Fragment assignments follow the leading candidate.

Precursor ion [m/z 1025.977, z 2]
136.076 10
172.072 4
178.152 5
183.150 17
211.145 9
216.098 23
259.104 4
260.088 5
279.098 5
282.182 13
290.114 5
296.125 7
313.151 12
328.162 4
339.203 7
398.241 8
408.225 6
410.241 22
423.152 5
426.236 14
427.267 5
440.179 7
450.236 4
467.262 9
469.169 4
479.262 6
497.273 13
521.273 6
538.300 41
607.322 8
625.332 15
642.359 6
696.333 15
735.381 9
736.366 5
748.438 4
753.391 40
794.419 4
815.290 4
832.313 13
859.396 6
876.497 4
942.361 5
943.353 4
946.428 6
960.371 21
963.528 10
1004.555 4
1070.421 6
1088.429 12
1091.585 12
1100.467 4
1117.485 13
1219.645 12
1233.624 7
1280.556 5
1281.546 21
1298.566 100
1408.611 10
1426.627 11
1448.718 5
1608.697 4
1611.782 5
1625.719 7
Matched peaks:
136.076 imm(Y)
172.072 internal GN
183.150 internal PI-CO
211.145 internal PI
216.098 b2
259.104 internal SGN
279.098 y2-NH3
282.182 internal PIA
296.125 y2
313.151 b3
328.162 internal AQQ
339.203 internal QPI
398.241 a4
408.225 b4-H2O
410.241 internal QPIA
423.152 y4-NH3
426.236 b4
440.179 y4
467.262 internal QQPL
479.262 b5-H2O
497.273 b5
538.300 internal PIAQQ
607.322 b6-H2O
625.332 b6
735.381 b7-H2O
736.366 b7-NH3
753.391 b7
815.290 y8-NH3
832.313 y8
942.361 y9-H2O
943.353 y9-NH3
960.371 y9
963.528 b9
1070.421 y10-H2O
1088.429 y10
1091.585 b10
1219.645 b11
1280.556 y12-H2O
1281.546 y12-NH3
1298.566 y12
1408.611 y13-H2O
1426.627 y13
1448.718 b14
1608.697 y15-NH3
1611.782 b15
1625.719 y15
Peptide call: SQPIAQQPLQQGGDYSGNY
Reliability: confident
Share of listed intensity explained: 84% | Backbone bonds with an ion: 12 of 18 | From protein: Heterogeneous nuclear ribonucleoprotein R (HNRNPR, O43390) | Protein's organism: Homo sapiens | Precursor neutral mass: 2049.939 Da | Order not fixed by the main ion series: S1-Q2, P8-L9, G12-D14, S16-G17, N18-Y19

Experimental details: Source organism: Homo sapiens. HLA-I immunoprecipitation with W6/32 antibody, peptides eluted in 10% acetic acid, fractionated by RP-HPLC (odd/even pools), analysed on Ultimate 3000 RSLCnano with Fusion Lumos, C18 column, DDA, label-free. Experimental condition: strain: ECN90 beta-cell line; material: pancreatic beta cells; treatment: interferon-alpha; fraction: odd HPLC fractions pool. The spectra come from peptides that were not subjected to protease digestion.